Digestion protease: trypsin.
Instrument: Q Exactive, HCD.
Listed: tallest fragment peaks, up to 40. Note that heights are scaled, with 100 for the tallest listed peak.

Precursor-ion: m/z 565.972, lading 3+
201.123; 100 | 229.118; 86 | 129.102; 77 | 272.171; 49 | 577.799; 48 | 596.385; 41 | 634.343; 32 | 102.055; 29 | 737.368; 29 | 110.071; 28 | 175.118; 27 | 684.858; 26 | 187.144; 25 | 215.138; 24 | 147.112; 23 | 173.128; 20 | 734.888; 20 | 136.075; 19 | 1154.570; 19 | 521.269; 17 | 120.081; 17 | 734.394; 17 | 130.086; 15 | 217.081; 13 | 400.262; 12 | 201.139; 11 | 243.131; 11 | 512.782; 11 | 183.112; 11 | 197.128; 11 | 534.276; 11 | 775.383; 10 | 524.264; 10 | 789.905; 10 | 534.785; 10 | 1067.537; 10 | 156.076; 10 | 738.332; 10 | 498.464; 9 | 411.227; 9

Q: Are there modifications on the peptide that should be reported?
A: None.

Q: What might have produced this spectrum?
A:
1. VEVTISNDNQPVKPR, probability 0.99

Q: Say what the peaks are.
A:
imm E 102.055
y1 175.118
internal-TI-CO 187.144
internal-PV 197.128
a2 201.123
internal-TI 215.138
b2 229.118
y2 272.171
y3 400.262
b4-H2O 411.227
y9(2+) 534.276
y10(2+) 577.799
y5 596.385
y11(2+) 634.343
y12(2+) 684.858
y13(2+) 734.394
y14-H2O(2+) 789.905
y10 1154.570

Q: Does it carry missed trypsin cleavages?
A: None present.

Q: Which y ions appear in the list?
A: y1, y2, y3, y5, y9, y10, y11, y12 and y13.

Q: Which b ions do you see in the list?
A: b2.

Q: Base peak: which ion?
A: The ion at m/z 201.123 is a2, corresponding to the first 2 residues (VE), charge 1+, minus CO.